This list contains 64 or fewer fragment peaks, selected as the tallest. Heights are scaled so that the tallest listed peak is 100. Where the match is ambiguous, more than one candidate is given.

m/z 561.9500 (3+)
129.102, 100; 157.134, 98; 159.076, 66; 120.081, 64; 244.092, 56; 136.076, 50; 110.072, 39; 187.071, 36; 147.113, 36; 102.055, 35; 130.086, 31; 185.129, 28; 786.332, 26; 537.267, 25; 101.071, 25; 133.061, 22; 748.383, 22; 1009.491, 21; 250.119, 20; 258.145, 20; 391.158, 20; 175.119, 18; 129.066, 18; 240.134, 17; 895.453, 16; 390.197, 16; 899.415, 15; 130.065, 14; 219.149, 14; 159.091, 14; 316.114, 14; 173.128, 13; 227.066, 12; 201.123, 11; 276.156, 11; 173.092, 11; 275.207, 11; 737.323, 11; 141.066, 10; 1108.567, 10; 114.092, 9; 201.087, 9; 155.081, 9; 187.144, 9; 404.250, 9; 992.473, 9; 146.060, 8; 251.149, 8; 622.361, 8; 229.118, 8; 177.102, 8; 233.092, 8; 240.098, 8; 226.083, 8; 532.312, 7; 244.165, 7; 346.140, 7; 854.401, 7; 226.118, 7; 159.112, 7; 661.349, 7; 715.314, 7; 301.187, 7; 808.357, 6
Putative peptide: ALDQFVNFSEQKEK via the M+1 peak
Probability: 90%
Other contenders: none
PTMs: none
Share of listed intensity explained: 43%
Protein: Structural maintenance of chromosomes protein 3 (SMC3, Q9UQE7)
Taxon: Homo sapiens
Measured neutral mass: 1682.828 Da (M+1 peak)
Order not shown by the fragments: A1-L2, D3-F5
Fragment matches:
147.11	y1
276.16	y2
404.25	y3
532.31	y4
661.35	y5
748.38	y6
895.45	y7
1009.49	y8
1108.57	y9
185.13	b2
129.10	y1-H2O
130.09	y1-NH3
258.15	y2-H2O
992.47	y8-NH3
157.13	a2
101.07	imm(Q)
102.06	imm(E)
120.08	imm(F)

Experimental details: The specimen is from Homo sapiens. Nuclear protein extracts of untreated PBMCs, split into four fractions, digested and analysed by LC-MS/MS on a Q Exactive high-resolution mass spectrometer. Recorded for this sample: material: peripheral blood mononuclear cells; treatment: untreated control; extract: nuclear proteins; method: Q Exactive LC-MS/MS. Enzyme: trypsin. Frag. method: HCD.